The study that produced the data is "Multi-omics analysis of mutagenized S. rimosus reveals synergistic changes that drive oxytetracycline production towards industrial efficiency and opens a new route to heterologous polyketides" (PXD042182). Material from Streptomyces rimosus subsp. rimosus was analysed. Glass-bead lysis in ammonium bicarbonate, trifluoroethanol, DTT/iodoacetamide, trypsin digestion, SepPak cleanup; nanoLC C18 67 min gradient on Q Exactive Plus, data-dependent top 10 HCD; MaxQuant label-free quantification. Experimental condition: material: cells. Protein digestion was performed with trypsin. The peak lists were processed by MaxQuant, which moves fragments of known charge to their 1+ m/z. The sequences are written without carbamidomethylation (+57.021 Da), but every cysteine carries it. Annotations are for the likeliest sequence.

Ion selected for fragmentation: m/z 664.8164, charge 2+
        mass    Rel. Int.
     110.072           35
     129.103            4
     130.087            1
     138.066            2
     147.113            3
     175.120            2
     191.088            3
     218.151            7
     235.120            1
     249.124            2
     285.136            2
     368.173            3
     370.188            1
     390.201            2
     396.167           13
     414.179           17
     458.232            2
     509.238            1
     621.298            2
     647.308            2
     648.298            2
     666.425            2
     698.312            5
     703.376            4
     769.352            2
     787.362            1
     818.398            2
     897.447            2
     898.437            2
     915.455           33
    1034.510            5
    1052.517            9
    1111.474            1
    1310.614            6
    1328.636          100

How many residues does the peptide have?
12 residues long.

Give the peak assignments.
- precursor, 1328.636
- H immonium, 110.072
- y9, 915.455
- b3, 414.179
- b3-H2O, 396.167
- y10, 1052.517
- y2, 218.151
- y10-H2O, 1034.510
- y7, 703.376
- y1-H2O, 129.103
- y1, 147.113
- y8, 818.398
- int. FH, 285.136
- y9-H2O, 897.447
- a2, 249.124
- y9-NH3, 898.437
- y9 2+, 458.232
- y4, 390.201
- int. HP, 235.120
- y1-NH3, 130.087

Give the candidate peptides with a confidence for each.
{"EFHPDANKGDAK": "near certain"}

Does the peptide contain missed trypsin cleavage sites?
The enzyme failed to cut after K8, giving a count of 1.